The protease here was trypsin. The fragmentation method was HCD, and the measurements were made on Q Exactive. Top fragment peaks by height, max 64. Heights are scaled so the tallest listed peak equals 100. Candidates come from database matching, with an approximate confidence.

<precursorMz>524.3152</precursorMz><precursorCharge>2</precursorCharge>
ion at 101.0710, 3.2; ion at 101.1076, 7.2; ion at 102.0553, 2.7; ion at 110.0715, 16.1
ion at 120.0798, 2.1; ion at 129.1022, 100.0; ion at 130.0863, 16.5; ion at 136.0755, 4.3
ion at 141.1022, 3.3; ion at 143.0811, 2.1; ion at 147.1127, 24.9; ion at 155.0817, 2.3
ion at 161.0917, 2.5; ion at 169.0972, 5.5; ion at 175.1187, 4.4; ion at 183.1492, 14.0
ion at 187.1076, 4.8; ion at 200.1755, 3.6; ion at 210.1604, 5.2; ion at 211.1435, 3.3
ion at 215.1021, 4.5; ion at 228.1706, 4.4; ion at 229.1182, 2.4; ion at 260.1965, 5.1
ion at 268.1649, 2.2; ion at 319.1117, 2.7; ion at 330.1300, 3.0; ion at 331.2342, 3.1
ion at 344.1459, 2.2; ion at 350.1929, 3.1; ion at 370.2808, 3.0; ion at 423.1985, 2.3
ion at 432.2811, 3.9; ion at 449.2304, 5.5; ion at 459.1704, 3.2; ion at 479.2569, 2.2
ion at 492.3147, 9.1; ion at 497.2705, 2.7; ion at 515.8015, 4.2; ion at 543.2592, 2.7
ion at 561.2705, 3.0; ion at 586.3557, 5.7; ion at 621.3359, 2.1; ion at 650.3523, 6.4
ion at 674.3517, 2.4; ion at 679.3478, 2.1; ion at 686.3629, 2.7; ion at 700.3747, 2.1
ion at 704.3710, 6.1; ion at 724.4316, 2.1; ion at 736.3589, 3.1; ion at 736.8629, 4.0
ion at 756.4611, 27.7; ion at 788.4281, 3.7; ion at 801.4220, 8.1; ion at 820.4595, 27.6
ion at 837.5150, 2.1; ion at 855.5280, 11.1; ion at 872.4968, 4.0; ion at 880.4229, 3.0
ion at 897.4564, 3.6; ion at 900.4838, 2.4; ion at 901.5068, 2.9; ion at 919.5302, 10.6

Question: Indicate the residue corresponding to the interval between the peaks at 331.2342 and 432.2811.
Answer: The gap comes to 101.0469. The residue that fits is threonine (T), residue mass 101.0477.

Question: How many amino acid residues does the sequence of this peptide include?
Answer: Residue count: 10.

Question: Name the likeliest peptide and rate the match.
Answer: KVGIAM(+15.99)TAIK
Certainty: 99%

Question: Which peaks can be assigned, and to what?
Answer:
129.10 y1-H2O
756.46 y8-CH4SO
820.46 y8
147.11 y1
130.09 y1-NH3
855.53 y9-CH4SO
919.53 y9
492.31 precursor-CH4SO++
101.11 a1
650.35 y6
586.36 y6-CH4SO
210.16 b2-H2O
260.20 y2
228.17 b2
515.80 precursor-NH3++
432.28 y4
788.43 b8
200.18 a2
211.14 b2-NH3
350.19 b7-H2O++
331.23 y3
268.16 b3-NH3
700.37 b7-NH3
724.43 b8-CH4SO
837.52 b9-CH4SO

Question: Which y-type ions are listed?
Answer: y1, y2, y3, y4, y6, y8 and y9.